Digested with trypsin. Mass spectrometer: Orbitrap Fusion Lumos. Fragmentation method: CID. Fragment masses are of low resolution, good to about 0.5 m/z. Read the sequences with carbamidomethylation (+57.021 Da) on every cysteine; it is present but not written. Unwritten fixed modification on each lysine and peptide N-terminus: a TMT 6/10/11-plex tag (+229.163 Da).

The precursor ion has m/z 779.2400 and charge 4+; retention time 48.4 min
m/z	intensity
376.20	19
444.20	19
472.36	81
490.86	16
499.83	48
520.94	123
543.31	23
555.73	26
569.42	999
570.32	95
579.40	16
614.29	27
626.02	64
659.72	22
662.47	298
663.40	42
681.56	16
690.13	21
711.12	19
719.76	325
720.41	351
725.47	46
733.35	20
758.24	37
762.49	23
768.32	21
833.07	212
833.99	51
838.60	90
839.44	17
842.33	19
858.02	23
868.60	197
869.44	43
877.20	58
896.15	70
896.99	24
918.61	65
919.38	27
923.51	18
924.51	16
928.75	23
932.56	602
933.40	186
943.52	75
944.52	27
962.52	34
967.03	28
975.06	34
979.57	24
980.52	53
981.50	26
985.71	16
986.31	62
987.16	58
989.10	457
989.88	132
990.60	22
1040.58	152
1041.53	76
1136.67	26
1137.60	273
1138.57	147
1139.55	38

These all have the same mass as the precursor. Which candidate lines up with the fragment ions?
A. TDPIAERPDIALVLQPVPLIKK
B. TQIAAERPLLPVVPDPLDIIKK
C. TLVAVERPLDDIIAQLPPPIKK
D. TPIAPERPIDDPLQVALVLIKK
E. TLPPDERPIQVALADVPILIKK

TLVAVERPLDDIIAQLPPPIKK, choice C. Per candidate, the matched b and y ions number 8 for A, 8 for B, 29 for C, 7 for D and 8 for E.

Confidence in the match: 0.99
Annotated peaks: y6++ = 569.42 | b15++ = 932.56 | b16++ = 989.10 | b11++ = 720.41 | b10++ = 662.47 | y6 = 1137.60 | b13++ = 833.07 | b14++ = 868.60 | y5 = 1040.58 | y6 13C = 1138.57 | y5++ = 520.94 | y11++ = 838.60 | y4++ = 472.36 | y5 13C = 1041.53 | y4 = 943.52 | y12++ = 896.15 | b4 = 614.29 | y4 13C = 944.52 | y16++ = 1136.67 | b3 = 543.31 | b2 = 444.20